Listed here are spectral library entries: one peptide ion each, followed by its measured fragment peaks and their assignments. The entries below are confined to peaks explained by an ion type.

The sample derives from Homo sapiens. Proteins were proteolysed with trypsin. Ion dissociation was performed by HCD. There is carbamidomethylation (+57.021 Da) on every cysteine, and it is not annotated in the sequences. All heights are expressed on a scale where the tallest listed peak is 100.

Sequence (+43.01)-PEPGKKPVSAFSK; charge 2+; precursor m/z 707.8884
    (129.102, 47) y(1)-18
    (130.086, 8) y(1)-17
    (141.066, 39) b(1)
    (147.113, 16) y(1)
    (186.124, 15) GK internal
    (199.108, 23) EP-28 internal
    (227.103, 24) EP internal
    (234.145, 36) y(2)
    (270.108, 9) b(2)
    (283.177, 45) PGK internal
    (381.213, 20) y(3)
    (411.272, 23) PGKK internal
    (452.251, 7) y(4)
    (502.266, 8) PVSAF internal
    (539.284, 13) y(5)
    (564.332, 7) y(11)-18(2+)
    (573.337, 100) y(11)(2+)
    (607.393, 6) PGKKPV internal
    (628.854, 10) y(12)-18(2+)
    (637.861, 7) y(12)(2+)
    (735.404, 77) y(7)
    (863.502, 24) y(8)
    (1048.618, 9) y(10)
    (1145.669, 46) y(11)
Certainty: 0.99

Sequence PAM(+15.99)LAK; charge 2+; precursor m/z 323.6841
    (129.103, 64) y(1)-18
    (130.087, 54) y(1)-17
    (141.103, 50) a(2)
    (147.113, 55) y(1)
    (169.098, 37) b(2)
    (200.140, 15) y(2)-18
    (218.152, 30) y(2)
    (252.135, 18) b(3)-64
    (291.686, 17) parent-64(2+)
    (316.134, 62) b(3)
    (331.235, 22) y(3)
    (332.166, 30) AM(+15.99)L internal
    (365.221, 6) b(4)-64
    (401.226, 6) a(4)
    (403.204, 9) AM(+15.99)LA internal
    (414.273, 59) y(4)-64
    (429.218, 27) b(4)
    (436.258, 8) b(5)-64
    (478.270, 29) y(4)
    (485.311, 100) y(5)-64
    (549.309, 89) y(5)
Certainty: 0.99

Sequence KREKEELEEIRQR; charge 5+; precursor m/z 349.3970
    (102.055, 65) E immonium
    (112.087, 17) R-17 immonium
    (157.108, 4) y(1)-18
    (175.119, 32) y(1)
    (230.143, 8) y(3)(2+)
    (231.097, 6) EE-28 internal
    (241.082, 13) EE-18 internal
    (259.092, 6) EE internal
    (268.177, 10) b(2)-17
    (286.151, 13) y(2)-17
    (286.685, 50) y(4)(2+)
    (303.177, 21) y(2)
    (327.683, 4) b(5)-17(2+)
    (342.201, 12) y(5)-18(2+)
    (351.206, 52) y(5)(2+)
    (391.711, 6) b(6)-18(2+)
    (392.202, 16) b(6)-17(2+)
    (397.219, 8) b(3)-17
    (400.716, 8) b(6)(2+)
    (406.722, 92) y(6)-18(2+)
    (414.246, 15) b(3)
    (415.727, 100) y(6)(2+)
    (442.252, 30) y(3)-17
    (448.744, 8) b(7)-17(2+)
    (472.269, 14) y(7)(2+)
    (525.315, 9) b(4)-17
    (527.294, 5) EIRQ internal
    (555.336, 12) y(4)-17
    (654.357, 5) b(5)-17
    (783.399, 4) b(6)-17
Certainty: 0.99

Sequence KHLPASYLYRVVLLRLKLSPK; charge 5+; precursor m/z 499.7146
    (110.072, 9) H immonium
    (129.103, 25) y(1)-18
    (136.076, 27) Y immonium
    (147.113, 9) y(1)
    (226.155, 10) y(2)-18
    (244.166, 21) y(2)
    (249.135, 19) b(2)-17
    (266.162, 16) b(2)
    (274.172, 7) b(5)(2+)
    (331.197, 12) y(3)
    (361.235, 12) b(3)-18
    (362.219, 27) b(3)-17
    (379.246, 31) b(3)
    (496.111, 11) parent-18(5+)
    (496.312, 9) parent-17(5+)
    (496.511, 17) parent-17(5+) isotope
    (529.013, 27) y(13)(3+)
    (529.351, 30) y(13)(3+) isotope
    (566.712, 67) y(14)(3+)
    (621.064, 40) y(15)(3+)
    (650.076, 77) y(16)(3+)
    (650.412, 100) y(16)(3+) isotope
    (673.758, 34) y(17)(3+)
    (706.105, 26) y(18)(3+)
Certainty: 0.99

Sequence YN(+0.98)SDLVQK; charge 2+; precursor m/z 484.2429
    (101.071, 3) Q immonium
    (129.102, 21) y(1)-18
    (130.086, 9) y(1)-17
    (136.076, 100) Y immonium
    (147.113, 11) y(1)
    (201.123, 5) DL-28 internal
    (203.066, 1) N(+0.98)S internal
    (228.135, 1) VQ internal
    (229.118, 2) DL internal
    (257.162, 4) y(2)-18
    (258.144, 8) y(2)-17
    (275.172, 7) y(2)
    (279.098, 3) b(2)
    (300.082, 2) N(+0.98)SD-18 internal
    (318.093, 4) N(+0.98)SD internal
    (374.241, 5) y(3)
    (431.177, 5) N(+0.98)SDL internal
    (487.327, 4) y(4)
    (602.355, 3) y(5)
    (689.381, 4) y(6)
    (787.389, 2) y(7)-17
    (804.409, 22) y(7)
Certainty: 0.99